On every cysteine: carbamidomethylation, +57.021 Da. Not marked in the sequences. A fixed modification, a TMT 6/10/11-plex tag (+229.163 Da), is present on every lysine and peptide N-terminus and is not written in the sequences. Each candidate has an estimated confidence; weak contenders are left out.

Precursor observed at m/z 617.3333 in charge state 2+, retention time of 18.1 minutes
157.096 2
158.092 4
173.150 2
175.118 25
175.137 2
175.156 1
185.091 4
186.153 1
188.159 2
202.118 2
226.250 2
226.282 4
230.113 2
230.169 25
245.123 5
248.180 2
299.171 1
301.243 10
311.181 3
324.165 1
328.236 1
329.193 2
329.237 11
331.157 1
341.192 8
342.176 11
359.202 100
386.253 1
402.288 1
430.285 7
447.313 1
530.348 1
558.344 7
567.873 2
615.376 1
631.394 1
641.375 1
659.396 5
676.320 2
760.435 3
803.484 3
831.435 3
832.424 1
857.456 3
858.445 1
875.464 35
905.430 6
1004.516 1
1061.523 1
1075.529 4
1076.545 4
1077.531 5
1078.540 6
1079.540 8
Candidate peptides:
#1 VTQTTDPSR	firm
Chemical formula: C48[13C]4H89N14[15N]O19 | Monoisotopic mass: 1232.6564 Da | Explained intensity: 81% | Bond coverage: 7 of 8 | Protein match: Seizure 6-like protein 2 (SEZ6L2, Q6UXD5) | Organism: Homo sapiens | Precursor neutral mass: 1232.652 Da | Order not fixed by the main ion series: P7-S8
Peaks accounted for:
157.096 2 internal-PS-CO
158.092 4 y1-NH3
173.150 2 ?
175.118 25 y1
175.137 2 ?
175.156 1 ?
185.091 4 internal-PS
186.153 1 ?
188.159 2 ?
202.118 2 internal-TQ-CO
226.250 2 ?
226.282 4 ?
230.113 2 internal-TQ
230.169 25 whole tag
245.123 5 y2-NH3
248.180 2 ?
299.171 1 ?
301.243 10 a1
311.181 3 ?
324.165 1 ?
328.236 1 ?
329.193 2 ?
329.237 11 b1
331.157 1 internal-TQT
341.192 8 y3-H2O
342.176 11 y3-NH3
359.202 100 y3
386.253 1 ?
402.288 1 a2
430.285 7 b2
447.313 1 ?
530.348 1 a3
558.344 7 b3
567.873 2 ?
615.376 1 ?
631.394 1 a4
641.375 1 b4-H2O
659.396 5 b4
676.320 2 y6
760.435 3 b5
803.484 3 ?
831.435 3 ?
832.424 1 ?
857.456 3 b6-H2O
858.445 1 b6-NH3
875.464 35 b6
905.430 6 y8
1004.516 1 ?
1061.523 1 ?
1075.529 4 ?
1076.545 4 ?
1077.531 5 ?
1078.540 6 ?
1079.540 8 ?

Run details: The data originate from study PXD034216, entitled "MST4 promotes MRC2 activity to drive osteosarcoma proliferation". Source organism: Homo sapiens. Conditions of this sample: strain: SaOS-2; material: osteosarcoma cells; tmt mix: MST4 overexpression and empty vector control, three replicates each. The digest was prepared with trypsin. Fragment spectra were generated by HCD and measured on Orbitrap Fusion.